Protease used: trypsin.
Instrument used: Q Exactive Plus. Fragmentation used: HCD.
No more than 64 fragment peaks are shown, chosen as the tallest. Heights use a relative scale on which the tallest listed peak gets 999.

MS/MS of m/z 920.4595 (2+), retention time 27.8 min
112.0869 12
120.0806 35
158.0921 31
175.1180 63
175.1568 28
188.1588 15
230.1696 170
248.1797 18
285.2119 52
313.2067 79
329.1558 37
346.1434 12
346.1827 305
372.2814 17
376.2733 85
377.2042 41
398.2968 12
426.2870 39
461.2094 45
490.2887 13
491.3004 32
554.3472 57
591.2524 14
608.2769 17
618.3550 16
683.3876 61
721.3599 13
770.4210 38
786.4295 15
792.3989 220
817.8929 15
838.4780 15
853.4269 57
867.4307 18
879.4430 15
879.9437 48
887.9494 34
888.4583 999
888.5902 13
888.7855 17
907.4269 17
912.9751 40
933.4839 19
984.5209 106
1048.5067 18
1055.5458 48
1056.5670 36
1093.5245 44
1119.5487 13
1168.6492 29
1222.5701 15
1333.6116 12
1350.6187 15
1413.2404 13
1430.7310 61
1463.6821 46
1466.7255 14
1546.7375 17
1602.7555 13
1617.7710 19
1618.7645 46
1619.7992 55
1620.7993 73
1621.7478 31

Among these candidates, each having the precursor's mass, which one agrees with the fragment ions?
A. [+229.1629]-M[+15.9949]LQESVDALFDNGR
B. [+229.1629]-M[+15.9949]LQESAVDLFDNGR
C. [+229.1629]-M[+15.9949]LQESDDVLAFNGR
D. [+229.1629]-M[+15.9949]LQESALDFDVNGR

A, peptide [+229.1629]-M[+15.9949]LQESVDALFDNGR. Matched fragment ions of the b and y series: 16 for A, 12 for B, 8 for C and 8 for D.

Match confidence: near certain
Fragment matches: 112.0869 immonium R-NH3, 120.0806 immonium F, 158.0921 y1-NH3+, 175.1180 y1+, 230.1696 cleaved tag, 329.1558 y3-NH3+, 346.1827 y3+, 377.2042 b1+, 426.2870 b2-CH4SO+, 461.2094 y4+, 490.2887 b2+, 554.3472 b3-CH4SO+, 591.2524 y5-NH3+, 608.2769 y5+, 618.3550 b3+, 683.3876 b4-CH4SO+, 721.3599 y6+, 770.4210 b5-CH4SO+, 792.3989 y7+, 888.4583 p-CH4SO++, 907.4269 y8+, 933.4839 b6+, 984.5209 b7-CH4SO+, 1048.5067 b7+, 1093.5245 y10+, 1119.5487 b8+, 1222.5701 y11+, 1333.6116 y12-NH3+, 1350.6187 y12+, 1430.7310 b11-CH4SO+